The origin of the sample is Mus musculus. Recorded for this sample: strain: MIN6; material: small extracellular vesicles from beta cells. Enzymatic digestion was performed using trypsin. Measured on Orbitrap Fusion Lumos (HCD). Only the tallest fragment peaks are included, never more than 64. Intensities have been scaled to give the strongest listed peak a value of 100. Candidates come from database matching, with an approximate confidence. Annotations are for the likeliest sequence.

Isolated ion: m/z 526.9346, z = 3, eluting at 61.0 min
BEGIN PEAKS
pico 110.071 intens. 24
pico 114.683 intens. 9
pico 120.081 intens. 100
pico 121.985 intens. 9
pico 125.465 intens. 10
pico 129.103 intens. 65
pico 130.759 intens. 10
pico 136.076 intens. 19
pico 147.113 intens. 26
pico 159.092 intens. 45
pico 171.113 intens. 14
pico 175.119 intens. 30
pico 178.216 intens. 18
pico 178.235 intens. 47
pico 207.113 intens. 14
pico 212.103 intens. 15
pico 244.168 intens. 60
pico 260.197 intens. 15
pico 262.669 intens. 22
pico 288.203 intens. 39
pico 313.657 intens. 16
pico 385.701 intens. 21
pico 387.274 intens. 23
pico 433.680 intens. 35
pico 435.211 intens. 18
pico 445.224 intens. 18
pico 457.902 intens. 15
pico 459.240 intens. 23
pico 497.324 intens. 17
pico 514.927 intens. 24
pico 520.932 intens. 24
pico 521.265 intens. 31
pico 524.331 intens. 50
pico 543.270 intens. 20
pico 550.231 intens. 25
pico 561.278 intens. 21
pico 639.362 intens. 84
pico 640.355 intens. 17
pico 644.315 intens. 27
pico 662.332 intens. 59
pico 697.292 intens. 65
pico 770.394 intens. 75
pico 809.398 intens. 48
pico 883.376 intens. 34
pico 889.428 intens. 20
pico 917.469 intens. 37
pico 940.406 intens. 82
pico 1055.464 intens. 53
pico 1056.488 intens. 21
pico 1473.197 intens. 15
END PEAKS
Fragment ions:
mz,ion
175.12,y1 +R
288.20,y2 +L
387.27,y3 +V
524.33,y4 +H
262.67,y4++
639.36,y5 +D
770.39,y6 +M
385.70,y6++
917.47,y7 +F
459.24,y7++
561.28,b5
662.33,b6 +T
809.40,b7 +F
1055.46,b9 +MD
543.27,b5-H2O
644.32,b6-H2O
520.93,p-H2O+++
521.27,p-NH3+++
110.07,imm(H)
120.08,imm(F)
136.08,imm(Y)
Candidates:
#1 RYPGSTFMDHVLR (0.99)
Modified residues: none
Intensity explained: 52%
Species: Mus musculus
Observed mass: 1577.782 Da